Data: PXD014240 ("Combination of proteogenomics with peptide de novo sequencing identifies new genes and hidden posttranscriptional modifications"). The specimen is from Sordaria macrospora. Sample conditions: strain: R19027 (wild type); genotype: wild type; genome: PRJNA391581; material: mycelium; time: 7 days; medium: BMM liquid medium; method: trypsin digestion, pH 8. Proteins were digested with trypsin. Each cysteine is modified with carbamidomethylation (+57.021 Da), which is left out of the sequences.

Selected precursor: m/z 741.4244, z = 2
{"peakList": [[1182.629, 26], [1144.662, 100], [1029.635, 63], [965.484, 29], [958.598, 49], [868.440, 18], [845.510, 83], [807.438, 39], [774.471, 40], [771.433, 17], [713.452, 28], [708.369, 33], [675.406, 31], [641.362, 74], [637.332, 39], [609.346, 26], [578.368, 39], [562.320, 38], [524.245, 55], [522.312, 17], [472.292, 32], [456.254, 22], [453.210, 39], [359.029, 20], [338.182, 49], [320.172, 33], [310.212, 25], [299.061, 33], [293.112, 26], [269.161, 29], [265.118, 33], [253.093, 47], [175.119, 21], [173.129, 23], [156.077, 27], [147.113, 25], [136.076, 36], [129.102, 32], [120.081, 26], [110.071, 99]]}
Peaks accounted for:
- 147.11: y1 +K
- 562.32: y5
- 675.41: y6 +L
- 774.47: y7 +V
- 845.51: y8 +A
- 958.60: y9 +L
- 1029.64: y10 +A
- 1144.66: y11 +D
- 641.36: y12^2+ +H
- 338.18: b3 +SLH
- 453.21: b4 +D
- 524.25: b5 +A
- 637.33: b6 +L
- 708.37: b7 +A
- 807.44: b8 +V
- 129.10: y1-18
- 320.17: b3-18
- 173.13: a2
- 253.09: internal-HD
- 110.07: Imm-H
Suggested sequence: SLHDALAVLSQTVK, 90%
Theoretical neutral mass: 1480.8249 Da | Intensity explained: 65% | Bonds covered: 9 of 13 | Residues whose order the peaks leave open: S1-L2, S10-V13